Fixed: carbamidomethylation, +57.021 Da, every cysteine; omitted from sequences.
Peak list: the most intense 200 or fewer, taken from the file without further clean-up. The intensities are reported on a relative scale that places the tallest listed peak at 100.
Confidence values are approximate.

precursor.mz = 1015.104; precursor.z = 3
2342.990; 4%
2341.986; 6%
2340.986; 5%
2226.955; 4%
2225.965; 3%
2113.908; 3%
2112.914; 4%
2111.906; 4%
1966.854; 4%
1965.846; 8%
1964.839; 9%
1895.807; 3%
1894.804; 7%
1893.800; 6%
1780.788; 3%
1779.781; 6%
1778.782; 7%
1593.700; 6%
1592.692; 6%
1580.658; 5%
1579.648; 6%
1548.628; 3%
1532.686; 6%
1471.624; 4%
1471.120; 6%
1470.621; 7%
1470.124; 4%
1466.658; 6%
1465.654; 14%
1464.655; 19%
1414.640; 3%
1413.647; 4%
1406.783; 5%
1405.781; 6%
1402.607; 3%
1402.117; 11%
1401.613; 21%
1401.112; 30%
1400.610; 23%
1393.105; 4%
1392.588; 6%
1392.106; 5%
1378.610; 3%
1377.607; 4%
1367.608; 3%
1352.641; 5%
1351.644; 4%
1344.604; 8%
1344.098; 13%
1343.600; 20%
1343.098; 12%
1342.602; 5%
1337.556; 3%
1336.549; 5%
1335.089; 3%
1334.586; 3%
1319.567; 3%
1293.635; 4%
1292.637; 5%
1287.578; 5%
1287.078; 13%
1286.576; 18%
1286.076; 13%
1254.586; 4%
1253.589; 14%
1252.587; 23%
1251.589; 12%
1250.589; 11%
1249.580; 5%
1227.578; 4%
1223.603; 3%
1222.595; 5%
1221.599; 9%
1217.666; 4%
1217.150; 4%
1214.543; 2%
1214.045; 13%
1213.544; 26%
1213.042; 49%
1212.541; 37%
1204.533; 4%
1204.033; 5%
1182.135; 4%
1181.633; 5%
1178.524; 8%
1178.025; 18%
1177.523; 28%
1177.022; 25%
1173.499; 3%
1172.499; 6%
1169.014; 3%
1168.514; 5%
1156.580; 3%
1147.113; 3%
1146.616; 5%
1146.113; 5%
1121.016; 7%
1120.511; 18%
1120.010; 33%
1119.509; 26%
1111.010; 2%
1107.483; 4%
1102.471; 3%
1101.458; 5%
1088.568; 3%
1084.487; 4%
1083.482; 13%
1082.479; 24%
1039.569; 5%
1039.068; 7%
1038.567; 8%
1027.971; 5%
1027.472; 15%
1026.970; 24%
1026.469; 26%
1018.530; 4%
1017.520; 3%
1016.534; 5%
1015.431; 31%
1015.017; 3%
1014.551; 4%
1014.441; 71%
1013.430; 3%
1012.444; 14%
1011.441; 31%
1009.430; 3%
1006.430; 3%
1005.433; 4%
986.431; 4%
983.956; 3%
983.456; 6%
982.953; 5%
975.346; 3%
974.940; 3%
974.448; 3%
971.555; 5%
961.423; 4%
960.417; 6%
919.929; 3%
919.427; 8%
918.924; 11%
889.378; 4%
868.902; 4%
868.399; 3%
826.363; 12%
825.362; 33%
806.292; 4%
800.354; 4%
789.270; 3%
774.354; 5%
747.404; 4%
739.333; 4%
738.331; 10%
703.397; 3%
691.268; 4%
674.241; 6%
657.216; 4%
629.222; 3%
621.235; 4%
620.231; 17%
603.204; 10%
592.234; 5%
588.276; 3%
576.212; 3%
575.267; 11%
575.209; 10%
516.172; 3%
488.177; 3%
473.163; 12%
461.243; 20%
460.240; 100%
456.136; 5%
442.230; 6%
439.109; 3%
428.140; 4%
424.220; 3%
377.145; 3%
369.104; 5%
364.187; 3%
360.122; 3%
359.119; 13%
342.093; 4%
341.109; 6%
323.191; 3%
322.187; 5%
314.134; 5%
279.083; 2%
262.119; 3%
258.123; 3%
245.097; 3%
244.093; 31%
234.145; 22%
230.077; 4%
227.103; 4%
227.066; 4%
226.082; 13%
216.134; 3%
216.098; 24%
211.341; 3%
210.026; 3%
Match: NEDNFADWSQTRDPDGLAWSYDPESK [99%]
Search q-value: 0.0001
Protein's organism: Synechocystis sp.
Observed mass: 3042.290 Da
Identified fragments: y2 234.145, y4 460.240, y5 575.267, y6 738.331, y7 825.362, y8 1011.441, y9 1082.479, y11 1252.587, y12 1367.608, y13 1464.655, y15 2+ 868.399, y16 2+ 918.924, y17 2+ 982.953, y18 2+ 1026.469, y19 2+ 1119.509, y20 2+ 1177.022, y21 2+ 1212.541, y22 2+ 1286.076, y23 2+ 1343.098, y24 2+ 1400.610, b2 244.093, b3 359.119, b4 473.163, b5 620.231, b6 691.268, b7 806.292, b13 1579.648, y2-H2O 216.134, y4-H2O 442.230, y17-NH3 2+ 974.448, y20-NH3 2+ 1168.514, y21-NH3 2+ 1204.033, y23-NH3 2+ 1334.586, y24-NH3 2+ 1392.106, b2-H2O 226.082, b2-NH3 227.066, b3-H2O 341.109, b3-NH3 342.093, b4-NH3 456.136, b5-NH3 603.204, b6-NH3 674.241, b7-NH3 789.270, b8-NH3 975.346, b19-NH3 2+ 1101.458, a2 216.098, a5 592.234, parent-NH3 3+ 1009.430, internal PE 227.103, internal DN 230.077, internal AW 258.123, internal NF 262.119, internal PES 314.134, internal DNF 377.145, b2 isotope 245.097, b3 isotope 360.122, y4 isotope 461.243, b5 isotope 621.235, y6 isotope 739.333, y7 isotope 826.363, y15 2+ isotope 868.902, y16 2+ isotope 919.427, y16 2+ 2nd isotope 919.929, y17 2+ isotope 983.456, y17 2+ 2nd isotope 983.956, y8 isotope 1012.444, y18 2+ isotope 1026.970, y18 2+ 2nd isotope 1027.472, y18 2+ 3rd isotope 1027.971, y9 isotope 1083.482, y9 2nd isotope 1084.487, y19 2+ isotope 1120.010, y19 2+ 2nd isotope 1120.511, y19 2+ 3rd isotope 1121.016, y20-NH3 2+ isotope 1169.014, y20 2+ isotope 1177.523, y20 2+ 2nd isotope 1178.025, y20 2+ 3rd isotope 1178.524, y21-NH3 2+ isotope 1204.533, y21 2+ isotope 1213.042, y21 2+ 2nd isotope 1213.544, y21 2+ 3rd isotope 1214.045, y11 isotope 1253.589, y11 2nd isotope 1254.586, y22 2+ isotope 1286.576, y22 2+ 2nd isotope 1287.078, y22 2+ 3rd isotope 1287.578, y23-NH3 2+ isotope 1335.089, y23 2+ isotope 1343.600, y23 2+ 2nd isotope 1344.098, y23 2+ 3rd isotope 1344.604, y24 2+ isotope 1401.112, y24 2+ 2nd isotope 1401.613, y24 2+ 3rd isotope 1402.117, y13 isotope 1465.654, y13 2nd isotope 1466.658, b13 isotope 1580.658

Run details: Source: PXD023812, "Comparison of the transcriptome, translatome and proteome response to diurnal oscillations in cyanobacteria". Biological source: Synechocystis sp. PCC 6803 substr. GT-I. Sample details: strain: PCC 6803 substrain GT-I; material: cells; medium: BG-11; setting: turbidostat photobioreactor, artificial day-night light regime, 7% CO2. Protein cleavage by trypsin. Fragmentation was carried out by HCD, with Q Exactive HF as the instrument.